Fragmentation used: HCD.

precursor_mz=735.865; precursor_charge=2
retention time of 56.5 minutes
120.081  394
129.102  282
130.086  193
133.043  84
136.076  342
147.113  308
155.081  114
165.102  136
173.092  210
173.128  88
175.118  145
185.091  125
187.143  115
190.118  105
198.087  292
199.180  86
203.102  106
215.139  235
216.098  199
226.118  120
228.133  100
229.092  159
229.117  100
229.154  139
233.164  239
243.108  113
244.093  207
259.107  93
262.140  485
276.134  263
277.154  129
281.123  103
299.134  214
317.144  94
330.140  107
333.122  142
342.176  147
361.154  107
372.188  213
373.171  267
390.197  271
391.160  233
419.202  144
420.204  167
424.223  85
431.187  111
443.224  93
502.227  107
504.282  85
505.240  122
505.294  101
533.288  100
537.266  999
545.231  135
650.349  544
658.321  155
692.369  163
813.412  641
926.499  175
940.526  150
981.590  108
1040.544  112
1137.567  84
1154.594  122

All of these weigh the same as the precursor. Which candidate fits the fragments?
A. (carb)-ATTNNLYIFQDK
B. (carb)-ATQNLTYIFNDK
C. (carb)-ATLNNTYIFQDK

A.

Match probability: 0.99
Fragment annotation:
537.27: y4
813.41: y6
650.35: y5
262.14: y2
120.08: immonium F
136.08: immonium Y
147.11: y1
198.09: b2-H2O
129.10: y1-H2O
390.20: y3
373.17: y3-NH3
276.13: internal FQ
391.16: internal FQD
299.13: b3-H2O
372.19: y3-H2O
244.09: internal QD
216.10: b2
130.09: y1-NH3
926.50: y7
229.09: internal NN
658.32: b6
342.18: internal NNL
545.23: b5
277.15: internal LY
185.09: internal TT-H2O
505.24: internal NNLY
1040.54: y8
431.19: b4
330.14: internal TNN
203.10: internal TT
228.13: internal NL
317.14: b3
443.22: internal TNNL
504.28: internal NLYI
424.22: internal YIF